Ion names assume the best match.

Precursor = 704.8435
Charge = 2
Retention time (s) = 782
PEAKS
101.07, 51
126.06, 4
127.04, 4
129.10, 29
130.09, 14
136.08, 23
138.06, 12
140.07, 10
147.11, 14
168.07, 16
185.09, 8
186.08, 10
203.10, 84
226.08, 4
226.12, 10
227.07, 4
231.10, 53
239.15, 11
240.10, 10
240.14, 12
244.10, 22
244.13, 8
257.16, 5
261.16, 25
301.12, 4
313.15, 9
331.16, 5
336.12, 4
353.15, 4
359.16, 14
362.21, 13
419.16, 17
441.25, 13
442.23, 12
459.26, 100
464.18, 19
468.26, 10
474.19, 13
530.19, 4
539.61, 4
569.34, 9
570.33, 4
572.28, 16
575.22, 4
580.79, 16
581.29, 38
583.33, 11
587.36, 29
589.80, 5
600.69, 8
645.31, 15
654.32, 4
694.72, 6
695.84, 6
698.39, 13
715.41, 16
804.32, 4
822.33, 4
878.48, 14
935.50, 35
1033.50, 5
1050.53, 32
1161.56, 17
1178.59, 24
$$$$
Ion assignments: 147.11 = y1+, 261.16 = y2+, 362.21 = y3+, 459.26 = y4+, 587.36 = y5+, 715.41 = y6+, 878.48 = y7+, 935.50 = y8+, 468.26 = y8++, 1050.53 = y9+, 1178.59 = y10+, 589.80 = y10++, 654.32 = y11++, 231.10 = b2+, 359.16 = b3+, 474.19 = b4+, 822.33 = b7+, 129.10 = y1-H2O+, 130.09 = y1-NH3+, 244.13 = y2-NH3+, 441.25 = y4-H2O+, 442.23 = y4-NH3+, 569.34 = y5-H2O+, 570.33 = y5-NH3+, 698.39 = y6-NH3+, 1033.50 = y9-NH3+, 1161.56 = y10-NH3+, 580.79 = y10-H2O++, 581.29 = y10-NH3++, 645.31 = y11-H2O++, 804.32 = b7-H2O+, 203.10 = a2+, 331.16 = a3+, 695.84 = prec-H2O++, 244.10 = internal-QD, 257.16 = internal-QK, 301.12 = internal-QDG, 313.15 = internal-PTN, 336.12 = internal-DGY, 464.18 = internal-QDGY, 101.07 = imm Q, 136.08 = imm Y
Assignment: TEQDGYQKPTNK - firm, 99%
Theoretical neutral mass: 1407.6630 Da | Precursor error: +6.7 ppm | Share of listed intensity explained: 81% | Bonds covered: 11 of 11 | Taxon: Homo sapiens | Measured neutral mass: 1407.672 Da

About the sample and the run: The sample analysed here came from Homo sapiens. The study compares the protein composition of extracellular matrices deposited in vitro by human bone marrow-derived mesenchymal stem cells, adipose-derived mesenchymal stem cells and neonatal fibroblasts from different donors. Matrices were analysed by multidimensional fractionation and TMT-based quantitative proteomics, and the response of cells grown on these matrices was compared with tissue culture polystyrene. Experimental condition: material: cell-derived extracellular matrix. Cleavage enzyme: trypsin. These are HCD spectra.